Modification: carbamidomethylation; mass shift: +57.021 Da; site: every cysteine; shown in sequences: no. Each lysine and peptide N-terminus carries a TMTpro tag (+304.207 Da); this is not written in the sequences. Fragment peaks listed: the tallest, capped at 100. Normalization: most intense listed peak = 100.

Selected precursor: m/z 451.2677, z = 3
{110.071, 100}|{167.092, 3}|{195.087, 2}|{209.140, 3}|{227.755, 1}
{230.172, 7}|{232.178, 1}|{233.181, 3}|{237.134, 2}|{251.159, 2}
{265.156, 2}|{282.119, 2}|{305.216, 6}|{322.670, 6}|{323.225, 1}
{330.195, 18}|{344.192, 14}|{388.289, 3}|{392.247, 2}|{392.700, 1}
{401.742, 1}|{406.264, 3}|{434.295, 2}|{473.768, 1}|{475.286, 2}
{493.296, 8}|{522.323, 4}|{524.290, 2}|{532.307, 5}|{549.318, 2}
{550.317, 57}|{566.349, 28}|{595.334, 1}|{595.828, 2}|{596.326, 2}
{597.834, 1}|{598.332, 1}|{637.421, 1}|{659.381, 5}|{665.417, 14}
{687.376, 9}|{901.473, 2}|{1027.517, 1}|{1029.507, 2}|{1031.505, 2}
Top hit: TSGHVDK
Posterior probability: 99%
Modified residues: only the fixed ones
Formula: C46[13C]14H100N12[15N]4O18
Calculated mass: 1350.7753 Da
Backbone bonds with an ion: 6 of 6
Organism: Homo sapiens
Neutral mass: 1350.781 Da
Interpreted peaks: 566.349 (y2) | 665.417 (y3) | 401.742 (y4^2) | 473.768 (y6^2) | 406.264 (b1) | 493.296 (b2) | 550.317 (b3) | 687.376 (b4) | 344.192 (b4^2) | 901.473 (b6) | 434.295 (y1-NH3) | 549.318 (y2-NH3) | 475.286 (b2-H2O) | 532.307 (b3-H2O) | 522.323 (a3) | 659.381 (a4) | 167.092 (int(GH-CO)) | 195.087 (int(GH)) | 209.140 (int(HV-CO)) | 237.134 (int(HV)) | 282.119 (int(SGH)) | 110.071 (immonium H) | 305.216 (cleaved tag)

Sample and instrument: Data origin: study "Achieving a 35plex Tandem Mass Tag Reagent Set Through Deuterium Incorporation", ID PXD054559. The sample originates from Homo sapiens. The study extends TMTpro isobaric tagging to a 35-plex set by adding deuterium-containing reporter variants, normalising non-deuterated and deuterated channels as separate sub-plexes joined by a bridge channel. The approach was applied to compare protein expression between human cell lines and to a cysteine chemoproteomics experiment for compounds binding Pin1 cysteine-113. The sample: material: cells. For digestion, trypsin was used. The peptide ions were fragmented by HCD.